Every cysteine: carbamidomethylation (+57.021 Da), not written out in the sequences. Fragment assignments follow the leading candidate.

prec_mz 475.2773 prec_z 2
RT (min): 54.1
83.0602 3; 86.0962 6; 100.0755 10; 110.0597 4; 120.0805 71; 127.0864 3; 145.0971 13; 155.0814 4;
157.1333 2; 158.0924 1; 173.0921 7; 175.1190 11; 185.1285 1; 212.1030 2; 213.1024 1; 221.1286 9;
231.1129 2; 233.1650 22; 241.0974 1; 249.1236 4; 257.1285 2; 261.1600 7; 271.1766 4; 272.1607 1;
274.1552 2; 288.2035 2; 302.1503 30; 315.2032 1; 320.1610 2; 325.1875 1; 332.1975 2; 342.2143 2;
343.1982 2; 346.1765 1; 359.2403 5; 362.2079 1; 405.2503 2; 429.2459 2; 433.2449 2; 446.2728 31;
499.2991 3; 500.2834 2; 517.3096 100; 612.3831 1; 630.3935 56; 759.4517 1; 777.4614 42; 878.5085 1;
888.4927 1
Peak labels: 175.1190 (y1 +R); 288.2035 (y2 +I); 359.2403 (y3 +A); 446.2728 (y4 +S); 517.3096 (y5 +A); 630.3935 (y6 +L); 777.4614 (y7 +F); 878.5085 (y8 +T); 173.0921 (b2 +AT); 320.1610 (b3 +F); 433.2449 (b4 +L); 158.0924 (y1-NH3); 271.1766 (y2-NH3); 342.2143 (y3-NH3); 429.2459 (y4-NH3); 499.2991 (y5-H2O); 500.2834 (y5-NH3); 612.3831 (y6-H2O); 759.4517 (y7-H2O); 155.0814 (b2-H2O); 302.1503 (b3-H2O); 145.0971 (a2); 405.2503 (a4); 157.1333 (int(LA-CO)); 185.1285 (int(LA)); 221.1286 (int(TF-CO)); 231.1129 (int(TF-H2O)); 233.1650 (int(FL-CO)); 249.1236 (int(TF)); 261.1600 (int(FL)); 272.1607 (int(LAS)); 332.1975 (int(FLA)); 343.1982 (int(LASA)); 362.2079 (int(TFL)); 86.0962 (imm L/I); 120.0805 (imm F)
Candidates, best first: {"ATFLASAIR": "confident"}
Modifications: none | Formula: C43H72N12O12 | Calculated monoisotopic mass: 948.5393 Da | Cleavages seen: 8 of 8 | Source protein: Thylakoid lumenal 29 kDa protein (KIW84_022219, A0A9D4YA34) | Protein's organism: Pisum sativum | Measured neutral mass: 948.540 Da | Order not shown by the fragments: none

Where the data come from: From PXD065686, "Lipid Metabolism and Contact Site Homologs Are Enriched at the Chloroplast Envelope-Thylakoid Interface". The sample is from Lathyrus oleraceus. Conditions of this sample: material: chloroplast membrane fraction; extract: sucrose gradient membrane fraction, in-gel tryptic digest. Protease for the digest: trypsin. Instrument | Orbitrap Eclipse.